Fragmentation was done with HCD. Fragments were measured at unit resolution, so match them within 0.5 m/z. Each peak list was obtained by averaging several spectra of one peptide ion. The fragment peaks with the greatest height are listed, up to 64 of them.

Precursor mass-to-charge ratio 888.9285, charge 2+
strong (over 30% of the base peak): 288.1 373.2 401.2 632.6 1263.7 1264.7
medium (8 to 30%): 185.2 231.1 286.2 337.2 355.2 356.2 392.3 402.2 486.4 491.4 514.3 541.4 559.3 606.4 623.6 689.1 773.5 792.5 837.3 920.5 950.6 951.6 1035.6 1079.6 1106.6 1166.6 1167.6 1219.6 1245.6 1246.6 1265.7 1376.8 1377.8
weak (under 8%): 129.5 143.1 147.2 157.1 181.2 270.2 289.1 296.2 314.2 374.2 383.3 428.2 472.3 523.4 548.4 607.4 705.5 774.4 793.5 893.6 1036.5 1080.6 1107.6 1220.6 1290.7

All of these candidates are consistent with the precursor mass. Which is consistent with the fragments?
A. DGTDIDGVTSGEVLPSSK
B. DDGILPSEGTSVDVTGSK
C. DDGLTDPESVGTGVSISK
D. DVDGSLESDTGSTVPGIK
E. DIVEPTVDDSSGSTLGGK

Answer: B
Ion types: b and y; matched: 3 for A, 19 for B, 7 for C, 2 for D and 4 for E.

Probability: 99%
Ion assignments: 1263.7 y13; 288.1 b3; 1264.7 y13 M+1; 401.2 b4; 373.2 a4; 632.6 y13(2+); 950.6 y10; 689.1 y14(2+); 606.4 y6; 1166.6 y12; 231.1 b2; 1376.8 y14; 486.4 a5; 491.4 y5; 792.5 y8; 1245.6 y13-18; 392.3 y4; 402.2 b4 M+1; 951.6 y10 M+1; 1167.6 y12 M+1; 1079.6 y11; 1377.8 y14 M+1; 514.3 b5; 623.6 y13-18(2+); 270.2 b3-18; 383.3 b4-18; 1080.6 y11 M+1; 793.5 y8 M+1; 893.6 y9; 705.5 y7; 147.2 y1; 607.4 y6 M+1